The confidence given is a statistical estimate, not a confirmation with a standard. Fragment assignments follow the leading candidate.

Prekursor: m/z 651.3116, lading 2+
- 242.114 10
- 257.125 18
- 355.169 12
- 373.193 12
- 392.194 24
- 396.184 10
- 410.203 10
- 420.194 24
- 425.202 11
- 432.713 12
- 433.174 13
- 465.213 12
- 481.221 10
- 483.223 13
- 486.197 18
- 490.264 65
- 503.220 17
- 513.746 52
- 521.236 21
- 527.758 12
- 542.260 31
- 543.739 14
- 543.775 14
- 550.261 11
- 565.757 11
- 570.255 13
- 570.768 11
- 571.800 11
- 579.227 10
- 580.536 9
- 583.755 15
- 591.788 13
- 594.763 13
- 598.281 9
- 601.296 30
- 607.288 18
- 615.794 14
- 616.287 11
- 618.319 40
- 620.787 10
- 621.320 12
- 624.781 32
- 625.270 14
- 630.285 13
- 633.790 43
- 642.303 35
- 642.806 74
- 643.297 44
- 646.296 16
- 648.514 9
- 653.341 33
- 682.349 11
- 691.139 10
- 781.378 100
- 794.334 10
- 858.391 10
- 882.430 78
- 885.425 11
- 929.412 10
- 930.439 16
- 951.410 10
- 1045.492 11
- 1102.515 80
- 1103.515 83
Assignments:
* 490.264 = y5
* 618.319 = y6
* 781.378 = y7
* 882.430 = y8
* 1045.492 = y9
* 1102.515 = y10
* 615.794 = y11++
* 257.125 = b3
* 420.194 = b4
* 521.236 = b5
* 601.296 = y6-NH3
* 432.713 = y8-H2O++
* 607.288 = y11-NH3++
* 503.220 = b5-H2O
* 794.334 = b7-H2O
* 392.194 = a4
* 642.303 = precursor-H2O++
* 642.806 = precursor-NH3++
* 1103.515 = y10 isotope
Candidate: AQGYTYQGTNAK [0.99]
Modifications: none; Formula: C56H84N16O20; Precursor mass error: +3.0 ppm; Share of listed intensity explained: 52%; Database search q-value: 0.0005; Neutral mass: 1300.609 Da

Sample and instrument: The specimen is from Phocaeicola dorei CL02T00C15. Biofilms in SAB+ medium under anaerobic conditions; tryptic digestion; label-free nanoLC (C18 PepSep) coupled to timsTOF Pro in DDA-PASEF mode. Conditions of this sample: strain: CL02T00C15; medium: SAB+ broth. Digested with trypsin. Instrument of acquisition: timsTOF Pro.